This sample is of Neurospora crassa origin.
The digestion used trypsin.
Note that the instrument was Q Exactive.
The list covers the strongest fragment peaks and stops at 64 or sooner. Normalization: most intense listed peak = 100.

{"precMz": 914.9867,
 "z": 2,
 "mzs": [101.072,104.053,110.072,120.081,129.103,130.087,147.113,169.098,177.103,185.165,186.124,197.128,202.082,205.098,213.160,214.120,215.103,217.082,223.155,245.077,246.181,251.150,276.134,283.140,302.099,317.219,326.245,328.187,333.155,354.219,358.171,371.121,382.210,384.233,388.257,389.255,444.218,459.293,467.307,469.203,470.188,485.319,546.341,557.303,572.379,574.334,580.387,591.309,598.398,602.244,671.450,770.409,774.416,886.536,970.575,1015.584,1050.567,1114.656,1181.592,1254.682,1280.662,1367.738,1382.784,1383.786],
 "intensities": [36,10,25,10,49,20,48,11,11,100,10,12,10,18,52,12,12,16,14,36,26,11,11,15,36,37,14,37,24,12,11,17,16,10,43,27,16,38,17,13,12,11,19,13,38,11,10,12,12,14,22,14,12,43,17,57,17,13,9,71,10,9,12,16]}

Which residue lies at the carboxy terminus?
K, that is, lysine.

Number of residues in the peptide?
It contains 18 residues.

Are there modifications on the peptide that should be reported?
Modifications to report: none.

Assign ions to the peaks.
147.113,y1
246.181,y2
317.219,y3
388.257,y4
459.293,y5
572.379,y6
671.450,y7
886.536,y9
1015.584,y10
1114.656,y11
213.160,b2
328.187,b3
129.103,y1-H2O
130.087,y1-NH3
185.165,a2
186.124,NV-CO internal
202.082,SN internal
214.120,NV internal
215.103,VD internal
217.082,ES internal
245.077,DE internal
302.099,DEG internal
358.171,GSNV internal
101.072,immonium Q

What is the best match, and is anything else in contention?
LVDEGSNVESQVLAAAVK
Match probability: 99%

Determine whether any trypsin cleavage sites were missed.
Missed sites: 0.

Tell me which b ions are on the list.
b2 and b3.

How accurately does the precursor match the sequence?
The theoretical m/z is 914.9862, which gives an error of +0.6 ppm.